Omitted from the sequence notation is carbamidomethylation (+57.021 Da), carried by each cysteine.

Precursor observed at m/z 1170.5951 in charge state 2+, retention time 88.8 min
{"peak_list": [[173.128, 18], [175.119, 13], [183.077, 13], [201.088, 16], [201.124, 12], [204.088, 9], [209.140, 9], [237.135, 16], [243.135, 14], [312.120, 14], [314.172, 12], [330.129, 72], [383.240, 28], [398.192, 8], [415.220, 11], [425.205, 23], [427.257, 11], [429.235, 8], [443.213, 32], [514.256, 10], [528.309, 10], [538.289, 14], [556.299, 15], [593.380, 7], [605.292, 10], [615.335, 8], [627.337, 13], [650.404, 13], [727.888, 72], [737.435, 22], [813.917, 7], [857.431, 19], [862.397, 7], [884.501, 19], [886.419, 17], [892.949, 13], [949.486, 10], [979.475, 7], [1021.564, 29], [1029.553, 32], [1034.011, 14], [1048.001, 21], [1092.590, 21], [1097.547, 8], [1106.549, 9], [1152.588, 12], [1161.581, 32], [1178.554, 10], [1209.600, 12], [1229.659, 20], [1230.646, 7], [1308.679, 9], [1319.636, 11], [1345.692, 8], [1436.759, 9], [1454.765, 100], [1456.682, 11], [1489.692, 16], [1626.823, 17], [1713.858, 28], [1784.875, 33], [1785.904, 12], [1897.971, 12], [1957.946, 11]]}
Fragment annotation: {"1454.765": "y13", "330.129": "b3", "727.888": "y13 2+", "1784.875": "y17", "443.213": "b4", "1161.581": "prec-H2O 2+", "1021.564": "y9", "1713.858": "y16", "383.240": "y3", "425.205": "b4-H2O", "737.435": "y7", "1048.001": "b20 2+", "1092.590": "y10", "1229.659": "y11", "857.431": "y16 2+", "884.501": "y8", "1626.823": "y15", "886.419": "b9", "237.135": "int(HV)", "201.088": "b2", "556.299": "b5", "538.289": "b5-H2O", "312.120": "b3-H2O", "243.135": "int(EL)", "183.077": "b2-H2O", "650.404": "y6", "627.337": "b6", "892.949": "y17 2+", "314.172": "int(AEL)", "1897.971": "y18", "1957.946": "b19", "1456.682": "b14", "427.257": "int(AELL)", "415.220": "a4", "1319.636": "b13", "528.309": "a5", "949.486": "y18 2+", "1436.759": "y13-H2O", "209.140": "int(HV-CO)", "1097.547": "b21 2+", "615.335": "y11 2+", "593.380": "y5", "813.917": "y15 2+", "979.475": "b19 2+"}
Plausible peptides: {"EAELLASGDPQHAHFSGPLHVK": "firm, 99%"}
Modifications: none
Precursor mass error: +4.2 ppm
Share of listed intensity explained: 79%
Backbone bonds with an ion: 17 of 21
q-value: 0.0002
Species: Caenorhabditis elegans
Neutral mass: 2339.176 Da
Order not shown by the fragments: E1-A2, G8-D9, P10-Q11, P18-L19

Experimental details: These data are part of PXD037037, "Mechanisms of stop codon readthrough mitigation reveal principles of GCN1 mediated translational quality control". Organisms in this study: Caenorhabditis elegans and Homo sapiens. The peptides result from digestion with trypsin. Instrument = Q Exactive HF; fragmentation = HCD.